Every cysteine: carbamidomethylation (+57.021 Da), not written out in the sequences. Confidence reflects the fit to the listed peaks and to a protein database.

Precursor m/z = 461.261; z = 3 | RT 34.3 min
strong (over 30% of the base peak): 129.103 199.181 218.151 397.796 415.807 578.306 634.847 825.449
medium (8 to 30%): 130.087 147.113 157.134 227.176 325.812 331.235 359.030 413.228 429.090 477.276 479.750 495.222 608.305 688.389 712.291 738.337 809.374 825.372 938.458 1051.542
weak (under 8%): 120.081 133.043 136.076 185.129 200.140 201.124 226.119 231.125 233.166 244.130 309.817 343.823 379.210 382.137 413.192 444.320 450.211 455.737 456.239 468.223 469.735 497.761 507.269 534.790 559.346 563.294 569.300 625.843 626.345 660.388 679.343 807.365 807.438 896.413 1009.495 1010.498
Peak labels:
147.11 y1 +K
218.15 y2 +A
331.24 y3 +I
444.32 y4 +I
559.35 y5 +D
688.39 y6 +E
825.45 y7 +H
413.23 y7++
477.28 y8++ +K
534.79 y9++ +D
578.31 y10++ +S
634.85 y11++ +L
227.18 b2 +IL
938.46 b8
469.74 b8++
1051.54 b9 +I
129.10 y1-H2O
130.09 y1-NH3
200.14 y2-H2O
201.12 y2-NH3
807.44 y7-H2O
569.30 y10-H2O++
625.84 y11-H2O++
199.18 a2
157.13 internal IA-CO
185.13 internal IA
244.13 internal DK
382.14 internal HED
468.22 internal SDKH
495.22 internal HEDI
626.35 y11-H2O++ M+1
Proposed sequence: ILSDKHEDIIAK
Chance of being right: 0.99
Modified residues: none
Chemical formula: C61H104N16O20
Source protein: 26S proteasome regulatory subunit RPN2, putative (PBANKA_1329700, A0A509ANM5)

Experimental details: Species: Plasmodium berghei ANKA. Sample details: strain: ANKA. enzyme=trypsin. The instrument in this experiment was Orbitrap Fusion Lumos.